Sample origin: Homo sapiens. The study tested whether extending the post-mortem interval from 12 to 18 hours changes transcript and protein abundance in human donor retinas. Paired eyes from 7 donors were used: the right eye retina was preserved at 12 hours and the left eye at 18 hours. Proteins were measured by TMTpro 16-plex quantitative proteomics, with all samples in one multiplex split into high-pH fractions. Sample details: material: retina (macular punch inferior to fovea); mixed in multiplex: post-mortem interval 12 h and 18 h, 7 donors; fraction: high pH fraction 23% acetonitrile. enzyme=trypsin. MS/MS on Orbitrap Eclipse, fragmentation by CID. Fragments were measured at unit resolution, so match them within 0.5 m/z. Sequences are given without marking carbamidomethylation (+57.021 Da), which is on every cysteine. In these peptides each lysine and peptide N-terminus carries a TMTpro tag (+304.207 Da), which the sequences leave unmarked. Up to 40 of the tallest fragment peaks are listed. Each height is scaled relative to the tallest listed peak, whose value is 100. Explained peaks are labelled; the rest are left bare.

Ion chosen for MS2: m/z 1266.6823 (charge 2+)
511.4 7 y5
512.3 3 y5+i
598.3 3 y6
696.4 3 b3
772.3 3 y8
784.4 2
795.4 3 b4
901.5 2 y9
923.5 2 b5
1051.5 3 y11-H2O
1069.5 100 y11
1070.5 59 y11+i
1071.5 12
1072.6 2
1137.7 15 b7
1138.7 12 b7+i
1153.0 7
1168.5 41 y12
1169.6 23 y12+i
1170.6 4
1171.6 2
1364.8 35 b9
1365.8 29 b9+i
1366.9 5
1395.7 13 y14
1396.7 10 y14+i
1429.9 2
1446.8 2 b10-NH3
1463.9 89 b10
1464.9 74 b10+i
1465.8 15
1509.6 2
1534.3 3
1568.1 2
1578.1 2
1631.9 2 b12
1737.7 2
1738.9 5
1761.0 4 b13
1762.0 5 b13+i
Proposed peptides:
1. DLYVQTLQVVPAESSSPQGPL (near certain)
Modifications: only the fixed ones; Calculated mass: 2531.3444 Da; Share of listed intensity explained: 89%; Backbone bonds with an ion: 10 of 20; Organism: Homo sapiens; Order not shown by the fragments: D1-Y3, T6-L7, Q8-V9, P11-A12, P17-L21